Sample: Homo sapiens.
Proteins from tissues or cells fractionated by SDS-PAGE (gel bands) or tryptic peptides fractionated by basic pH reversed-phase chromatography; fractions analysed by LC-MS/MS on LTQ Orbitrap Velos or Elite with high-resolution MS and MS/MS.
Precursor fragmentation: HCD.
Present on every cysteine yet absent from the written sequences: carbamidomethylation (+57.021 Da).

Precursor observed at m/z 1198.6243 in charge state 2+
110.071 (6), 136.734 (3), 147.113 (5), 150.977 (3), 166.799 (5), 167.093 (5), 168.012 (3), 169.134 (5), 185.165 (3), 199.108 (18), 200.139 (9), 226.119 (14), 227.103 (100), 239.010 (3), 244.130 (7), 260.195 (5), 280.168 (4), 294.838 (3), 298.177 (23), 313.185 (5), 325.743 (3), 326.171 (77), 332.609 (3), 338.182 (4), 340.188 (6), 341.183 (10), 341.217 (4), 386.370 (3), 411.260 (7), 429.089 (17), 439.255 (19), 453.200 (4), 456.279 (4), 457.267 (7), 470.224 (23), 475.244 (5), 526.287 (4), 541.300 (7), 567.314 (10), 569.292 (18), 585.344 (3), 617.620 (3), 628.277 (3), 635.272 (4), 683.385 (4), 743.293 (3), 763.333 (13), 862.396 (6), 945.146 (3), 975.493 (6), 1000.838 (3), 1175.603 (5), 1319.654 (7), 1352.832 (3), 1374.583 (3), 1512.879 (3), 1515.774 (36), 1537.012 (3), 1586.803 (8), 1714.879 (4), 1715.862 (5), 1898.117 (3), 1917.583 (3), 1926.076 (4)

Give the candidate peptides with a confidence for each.
[Carbamyl]-SLPEVLQAPVGSSILVQCHYR (very high)

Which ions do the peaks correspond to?
110.071 is imm(H); 226.119 is b2-H2O; 244.130 is b2; 313.185 is a3; 326.171 is internal PEV; 338.182 is y2; 340.188 is internal LPE; 341.183 is b3; 341.217 is internal VLQ; 439.255 is internal LPEV; 470.224 is b4; 475.244 is y3; 541.300 is a5; 567.314 is internal PEVLQ; 569.292 is b5; 635.272 is y4; 763.333 is y5; 862.396 is y6; 975.493 is y7; 1175.603 is y9; 1319.654 is y11; 1515.774 is y13; 1586.803 is y14; 1714.879 is y15

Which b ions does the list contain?
b2, b3, b4 and b5.

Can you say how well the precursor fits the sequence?
m/z calculated: 1198.6232. Resulting error: +0.9 ppm.

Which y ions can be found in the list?
y2, y3, y4, y5, y6, y7, y9, y11, y13, y14 and y15.